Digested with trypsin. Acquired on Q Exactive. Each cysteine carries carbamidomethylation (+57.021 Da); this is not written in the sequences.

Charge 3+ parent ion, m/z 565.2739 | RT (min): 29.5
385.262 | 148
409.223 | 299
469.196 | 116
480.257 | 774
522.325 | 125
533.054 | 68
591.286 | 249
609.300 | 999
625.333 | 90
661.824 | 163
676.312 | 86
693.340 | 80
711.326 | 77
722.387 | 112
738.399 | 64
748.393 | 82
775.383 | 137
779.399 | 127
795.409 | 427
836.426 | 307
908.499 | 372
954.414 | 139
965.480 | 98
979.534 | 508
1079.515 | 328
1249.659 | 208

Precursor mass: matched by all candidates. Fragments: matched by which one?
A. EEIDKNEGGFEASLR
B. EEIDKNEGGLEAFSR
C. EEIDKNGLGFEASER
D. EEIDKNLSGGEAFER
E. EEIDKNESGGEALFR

EEIDKNEGGLEAFSR, listed as B. b and y ions that find a matching peak: 6 for A, 9 for B, 3 for C, 3 for D and 4 for E.

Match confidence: confident
Fragment ions:
ion	m/z
y5+	609.30
y4+	480.26
y10+	1079.52
y8+	836.43
y3+	409.22
y5-H2O+	591.29
y12++	661.82
b9-H2O+	954.41
y7+	779.40
b4-H2O+	469.20
y6+	722.39
y9+	965.48
b6-H2O+	711.33